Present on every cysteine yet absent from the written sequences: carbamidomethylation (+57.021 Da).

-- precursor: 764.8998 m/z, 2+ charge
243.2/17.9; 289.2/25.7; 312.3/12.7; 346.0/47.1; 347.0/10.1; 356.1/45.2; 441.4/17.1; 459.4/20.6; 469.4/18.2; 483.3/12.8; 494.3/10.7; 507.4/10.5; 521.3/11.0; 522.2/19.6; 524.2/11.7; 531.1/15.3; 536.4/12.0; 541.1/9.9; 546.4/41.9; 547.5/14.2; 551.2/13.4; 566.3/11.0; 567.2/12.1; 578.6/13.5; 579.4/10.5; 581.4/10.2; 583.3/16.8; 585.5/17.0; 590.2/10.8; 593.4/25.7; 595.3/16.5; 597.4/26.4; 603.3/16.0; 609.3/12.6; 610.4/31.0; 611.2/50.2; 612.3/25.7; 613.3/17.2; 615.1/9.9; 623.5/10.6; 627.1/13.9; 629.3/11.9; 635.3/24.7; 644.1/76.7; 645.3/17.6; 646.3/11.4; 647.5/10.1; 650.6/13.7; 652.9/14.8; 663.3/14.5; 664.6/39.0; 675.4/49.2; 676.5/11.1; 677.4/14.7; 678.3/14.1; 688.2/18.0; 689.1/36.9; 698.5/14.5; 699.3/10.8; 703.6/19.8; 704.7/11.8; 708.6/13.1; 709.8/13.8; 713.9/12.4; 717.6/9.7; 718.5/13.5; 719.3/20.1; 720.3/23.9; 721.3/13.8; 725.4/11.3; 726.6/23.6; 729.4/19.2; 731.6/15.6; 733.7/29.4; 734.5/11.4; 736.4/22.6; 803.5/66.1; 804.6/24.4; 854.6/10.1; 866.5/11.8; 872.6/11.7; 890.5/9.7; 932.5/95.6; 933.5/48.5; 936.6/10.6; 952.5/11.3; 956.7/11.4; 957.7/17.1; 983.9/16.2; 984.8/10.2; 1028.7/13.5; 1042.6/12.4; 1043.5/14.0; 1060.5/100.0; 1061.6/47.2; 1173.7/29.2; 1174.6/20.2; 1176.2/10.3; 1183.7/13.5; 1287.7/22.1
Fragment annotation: y(10) = 1060.5; y(9) = 932.5; y(12)(2+) = 644.1; y(8) = 803.5; y(7) = 675.4; y(9) iso1 = 933.5; y(10) iso1 = 1061.6; b(3) = 356.1; y(6) = 546.4; y(11) = 1173.7; b(5) = 597.4; y(3) = 289.2; y(8) iso1 = 804.6; b(6) = 726.6; y(5) = 459.4; y(11) iso1 = 1174.6; b(4) = 469.4; b(2) = 243.2; a(4) or y(5)-H2O = 441.4; y(6) iso1 = 547.5; y(10)-NH3 = 1043.5; b(10) = 1183.7; y(13)(2+) or b(6)-H2O = 708.6; y(7) iso1 = 676.5; b(7) = 854.6
Candidate sequences: {"LELLQEQESLGGGR": 0.99}
Monoisotopic mass: 1527.7893 Da; Mass error: -2.8 ppm; Matched intensity: 42%; Cleavages seen: 10 of 13; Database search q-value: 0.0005; Source protein: Uncharacterized protein (TCDM_04811, V5BKD2); Taxon: Trypanosoma cruzi; Observed mass: 1527.785 Da

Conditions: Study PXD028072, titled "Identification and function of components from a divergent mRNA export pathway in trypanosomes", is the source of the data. Source species: Trypanosoma cruzi Dm28c. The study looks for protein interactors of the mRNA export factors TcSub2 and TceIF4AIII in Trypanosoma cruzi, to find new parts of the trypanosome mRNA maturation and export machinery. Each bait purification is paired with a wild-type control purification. Sample details: strain: Dm28c; genotype: wild type. The protease here was trypsin. The instrument in this experiment was LTQ Orbitrap XL ETD. Fragment tolerance: 0.5 m/z.